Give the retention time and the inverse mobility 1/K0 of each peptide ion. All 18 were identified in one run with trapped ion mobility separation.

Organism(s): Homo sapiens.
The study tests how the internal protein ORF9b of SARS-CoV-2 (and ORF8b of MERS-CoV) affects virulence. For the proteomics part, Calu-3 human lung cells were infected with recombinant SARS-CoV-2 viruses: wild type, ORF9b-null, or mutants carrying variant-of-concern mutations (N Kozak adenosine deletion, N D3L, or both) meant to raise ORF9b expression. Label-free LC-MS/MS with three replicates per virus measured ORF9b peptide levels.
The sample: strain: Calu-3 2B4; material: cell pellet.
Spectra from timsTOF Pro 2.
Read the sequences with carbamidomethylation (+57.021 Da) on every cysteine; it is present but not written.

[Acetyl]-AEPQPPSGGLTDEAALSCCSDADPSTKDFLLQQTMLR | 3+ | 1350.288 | 50.3 min | 1.150
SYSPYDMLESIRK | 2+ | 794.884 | 47.5 min | 1.034
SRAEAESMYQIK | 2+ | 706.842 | 38.0 min | 0.980
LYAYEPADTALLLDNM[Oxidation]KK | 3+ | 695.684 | 46.2 min | 0.987
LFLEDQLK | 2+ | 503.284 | 41.7 min | 0.836
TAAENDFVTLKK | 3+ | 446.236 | 38.7 min | 0.729
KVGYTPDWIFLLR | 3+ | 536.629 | 53.7 min | 0.829
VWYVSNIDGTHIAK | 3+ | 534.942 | 44.2 min | 0.846
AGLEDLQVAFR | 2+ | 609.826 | 45.2 min | 0.906
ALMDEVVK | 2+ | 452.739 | 37.1 min | 0.786
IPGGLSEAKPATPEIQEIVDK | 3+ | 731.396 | 45.4 min | 0.895
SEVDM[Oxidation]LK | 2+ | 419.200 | 23.9 min | 0.743
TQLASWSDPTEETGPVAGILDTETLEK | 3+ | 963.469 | 50.7 min | 1.157
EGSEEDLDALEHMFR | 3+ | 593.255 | 48.9 min | 0.837
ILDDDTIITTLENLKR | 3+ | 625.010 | 52.4 min | 0.849
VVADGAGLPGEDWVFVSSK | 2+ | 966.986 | 48.1 min | 1.139
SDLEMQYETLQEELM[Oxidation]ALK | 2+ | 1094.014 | 52.5 min | 1.205
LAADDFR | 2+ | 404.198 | 29.6 min | 0.741